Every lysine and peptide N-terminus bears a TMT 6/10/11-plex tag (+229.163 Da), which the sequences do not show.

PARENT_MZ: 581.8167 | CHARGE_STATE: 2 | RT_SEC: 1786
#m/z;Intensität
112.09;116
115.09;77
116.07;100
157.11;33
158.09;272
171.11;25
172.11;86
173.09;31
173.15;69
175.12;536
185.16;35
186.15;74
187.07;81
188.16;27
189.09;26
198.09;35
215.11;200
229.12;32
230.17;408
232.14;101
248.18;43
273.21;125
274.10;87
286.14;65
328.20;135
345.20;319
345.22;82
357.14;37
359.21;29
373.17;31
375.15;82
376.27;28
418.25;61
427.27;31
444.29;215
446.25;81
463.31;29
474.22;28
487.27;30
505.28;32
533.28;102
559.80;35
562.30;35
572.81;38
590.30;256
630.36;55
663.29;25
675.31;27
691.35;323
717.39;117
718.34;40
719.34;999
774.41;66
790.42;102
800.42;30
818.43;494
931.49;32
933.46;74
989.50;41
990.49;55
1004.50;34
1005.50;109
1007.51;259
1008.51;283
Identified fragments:
ion	m/z
y1	175.12
y2	232.14
y3	345.22
y4	444.29
y6	630.36
y7	717.39
y8	818.43
b1	345.20
b2	446.25
b3	533.28
b4	590.30
b5	719.34
b7	931.49
y1-H2O	157.11
y1-NH3	158.09
y2-NH3	215.11
y3-NH3	328.20
y4-NH3	427.27
y8-H2O	800.42
a2	418.25
a3	505.28
a4	562.30
a5	691.35
prec-H2O++	572.81
internal LG	171.11
internal GE	187.07
internal TS	189.09
internal EV	229.12
internal SGE	274.10
internal GEV	286.14
internal SGEV	373.17
internal TSGE	375.15
immonium R-NH3	112.09
tag ion	230.17
Putative peptide: DTSGEVLGR
Estimated probability: 99%
Modifications: only the fixed ones
Chemical formula: C45[13C]4H84N13[15N]O18
Calculated mass: 1161.6193 Da
Explained intensity: 73%
Organism: Pisum sativum
Precursor neutral mass: 1161.619 Da
Stretches of unproven order: none

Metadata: In terms of species, the sample is from Lathyrus oleraceus subsp. oleraceus. Experimental condition: material: seed protein isolate. Digest: trypsin. Note that the data were acquired on Q Exactive with HCD fragmentation.